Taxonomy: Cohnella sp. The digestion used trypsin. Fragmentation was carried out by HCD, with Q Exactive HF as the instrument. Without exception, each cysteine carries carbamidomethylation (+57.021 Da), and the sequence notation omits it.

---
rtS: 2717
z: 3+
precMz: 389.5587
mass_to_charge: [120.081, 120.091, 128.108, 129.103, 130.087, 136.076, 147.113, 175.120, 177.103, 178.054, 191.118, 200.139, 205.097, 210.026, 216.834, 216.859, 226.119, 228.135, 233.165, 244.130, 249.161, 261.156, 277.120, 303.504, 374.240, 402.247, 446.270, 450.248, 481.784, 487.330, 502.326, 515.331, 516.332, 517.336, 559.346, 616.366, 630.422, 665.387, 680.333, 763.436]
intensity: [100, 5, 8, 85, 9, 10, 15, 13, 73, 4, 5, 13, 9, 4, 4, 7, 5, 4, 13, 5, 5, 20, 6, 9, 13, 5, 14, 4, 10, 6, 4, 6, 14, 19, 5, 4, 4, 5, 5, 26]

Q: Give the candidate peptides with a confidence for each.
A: {"GFAKFQ(deam)IINK": "99%"}

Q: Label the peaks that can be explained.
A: Imm-F = 120.081; y1-H2O = 129.103; y1-NH3 = 130.087; y1 = 147.113; a2 = 177.103; int. AK = 200.139; b2 = 205.097; int. IN = 228.135; y2-NH3 = 244.130; y2 = 261.156; int. FQ(deam) = 277.120; y3 = 374.240; y7^2+ = 446.270; y8^2+ = 481.784; y4 = 487.330; y5 = 616.366; y6 = 763.436

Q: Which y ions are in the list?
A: y1, y2, y3, y4, y5, y6, y7 and y8.

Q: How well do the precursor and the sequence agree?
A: Theory gives m/z 389.5571; the error is then +4.0 ppm.